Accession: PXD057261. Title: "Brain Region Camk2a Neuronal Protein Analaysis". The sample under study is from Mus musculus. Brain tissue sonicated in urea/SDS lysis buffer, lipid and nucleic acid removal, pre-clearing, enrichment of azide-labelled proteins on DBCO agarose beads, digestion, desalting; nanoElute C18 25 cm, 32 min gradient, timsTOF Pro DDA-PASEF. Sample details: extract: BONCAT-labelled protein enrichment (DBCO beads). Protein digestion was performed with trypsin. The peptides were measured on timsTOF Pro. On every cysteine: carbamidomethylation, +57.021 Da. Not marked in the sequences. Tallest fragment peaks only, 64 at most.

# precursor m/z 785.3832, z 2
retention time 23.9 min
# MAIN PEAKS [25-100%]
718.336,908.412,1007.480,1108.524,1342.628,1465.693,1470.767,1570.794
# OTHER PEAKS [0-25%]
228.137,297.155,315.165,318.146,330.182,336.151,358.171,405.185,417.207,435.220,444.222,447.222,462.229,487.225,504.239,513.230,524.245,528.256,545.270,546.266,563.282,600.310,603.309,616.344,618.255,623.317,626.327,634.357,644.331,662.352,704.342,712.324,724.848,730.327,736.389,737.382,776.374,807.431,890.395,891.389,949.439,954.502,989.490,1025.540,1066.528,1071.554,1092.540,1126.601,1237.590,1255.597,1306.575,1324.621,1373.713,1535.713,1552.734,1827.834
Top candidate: NISFTVW[Trp->Kynurenin]DVGGQDK
Match probability: 90%
Alternative assignments: nothing close
Chemical formula: C69H104N18O24
Backbone bonds with an ion: 9 of 13
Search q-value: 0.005
Marked peaks: 908.412 [y8], 1108.524 [y10], 1342.628 [y12], 1007.480 [y9], 718.336 [y7], 504.239 [y5], 1255.597 [y11], 603.309 [y6], 1324.621 [y12-18], 297.155 [b3-18], 563.282 [b5], 444.222 [b4-18], 315.165 [b3], 447.222 [y4], 662.352 [b6], 891.389 [y8-17], 228.137 [b2], 776.374 [parent-18^2], 545.270 [b5-18], 1237.590 [y11-18], 949.439 [b8-18], 634.357 [a6], 1066.528 [b9], 890.395 [y8-18]